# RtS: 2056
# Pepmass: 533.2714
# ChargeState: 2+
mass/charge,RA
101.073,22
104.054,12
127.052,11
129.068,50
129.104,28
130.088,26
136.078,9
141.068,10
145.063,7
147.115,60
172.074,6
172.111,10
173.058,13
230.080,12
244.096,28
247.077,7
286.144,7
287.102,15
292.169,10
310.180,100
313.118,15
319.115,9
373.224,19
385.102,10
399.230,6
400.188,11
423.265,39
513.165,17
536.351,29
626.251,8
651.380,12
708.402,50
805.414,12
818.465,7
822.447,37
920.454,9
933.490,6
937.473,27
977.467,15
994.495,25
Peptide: AGDNGDIIYK
Chance of being right: 99%
Modified residues: none
Explained intensity: 86%
Backbone bonds with an ion: 9 of 9
Observed mass: 1064.528 Da
Residues the ladder does not order: none
Fragment assignments:
- 147.12: y1
- 310.18: y2
- 423.27: y3
- 536.35: y4
- 651.38: y5
- 708.40: y6
- 822.45: y7
- 937.47: y8
- 994.50: y9
- 129.07: b2
- 244.10: b3
- 129.10: y1-H2O
- 130.09: y1-NH3
- 292.17: y2-H2O
- 805.41: y7-NH3
- 920.45: y8-NH3
- 977.47: y9-NH3
- 513.17: b6-NH3
- 626.25: b7-NH3
- 101.07: a2
- 145.06: internal GD-CO
- 172.07: internal NG
- 173.06: internal GD
- 230.08: internal DN
- 286.14: internal GDI
- 287.10: internal GDN
- 399.23: internal GDII
- 400.19: internal NGDI
- 136.08: immonium Y

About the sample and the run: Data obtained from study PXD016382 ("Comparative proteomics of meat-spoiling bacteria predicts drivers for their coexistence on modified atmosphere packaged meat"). Conditions of this sample: material: bacterial cells; medium: meat simulation medium; time: exponential growth phase. The sample was digested using trypsin. Spectra were acquired by HCD fragmentation; the instrument was Q Exactive HF-X.